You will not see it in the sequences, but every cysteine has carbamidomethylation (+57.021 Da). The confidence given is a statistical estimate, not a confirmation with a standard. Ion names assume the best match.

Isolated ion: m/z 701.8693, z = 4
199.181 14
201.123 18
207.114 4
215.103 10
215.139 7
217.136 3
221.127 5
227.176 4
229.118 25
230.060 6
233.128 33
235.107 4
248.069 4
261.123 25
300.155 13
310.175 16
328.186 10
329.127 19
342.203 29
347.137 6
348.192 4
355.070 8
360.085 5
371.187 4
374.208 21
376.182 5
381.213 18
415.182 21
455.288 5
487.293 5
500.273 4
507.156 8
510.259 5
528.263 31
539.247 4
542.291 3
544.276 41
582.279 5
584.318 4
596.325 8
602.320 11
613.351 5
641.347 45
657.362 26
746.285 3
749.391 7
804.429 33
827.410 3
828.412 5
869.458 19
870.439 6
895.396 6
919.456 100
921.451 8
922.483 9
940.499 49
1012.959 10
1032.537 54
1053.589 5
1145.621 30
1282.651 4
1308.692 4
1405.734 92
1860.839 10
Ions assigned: 199.181: II-CO internal, 201.123: DI-CO internal, 207.114: YA-CO internal, 227.176: II internal, 229.118: DI internal, 230.060: CS-H2O internal, 233.128: PY-CO internal, 235.107: YA internal, 248.069: CS internal, 261.123: PY internal, 300.155: b3, 310.175: y2, 329.127: CSV-H2O internal, 342.203: DII internal, 347.137: CSV internal, 348.192: IYA internal, 374.208: PYL internal, 381.213: y3, 415.182: b4, 455.288: DIIL internal, 487.293: PYLI internal, 500.273: a5, 510.259: b5-H2O, 528.263: b5, 539.247: DFIY internal, 544.276: y4, 602.320: PYLID internal, 613.351: a6, 641.347: b6, 657.362: y5, 804.429: y6, 869.458: b8, 919.456: y7, 922.483: b9-H2O, 940.499: b9, 1032.537: y8, 1053.589: b10, 1145.621: y9, 1308.692: y10, 1405.734: y11
Matches:
* LGEDIILDAICSVPYLIDFIYAYK [confident]
Chemical formula: C133H202N26O38S; Monoisotopic mass: 2803.4394 Da; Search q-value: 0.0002; Species: Helicobacter pylori; Precursor neutral mass: 2803.448 Da; Order not shown by the fragments: L1-E3, L7-D8, C11-V13, Y23-K24

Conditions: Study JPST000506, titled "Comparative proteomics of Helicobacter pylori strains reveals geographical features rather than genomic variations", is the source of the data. The sample: organism: Helicobacter pylori. The proteins had been digested by trypsin.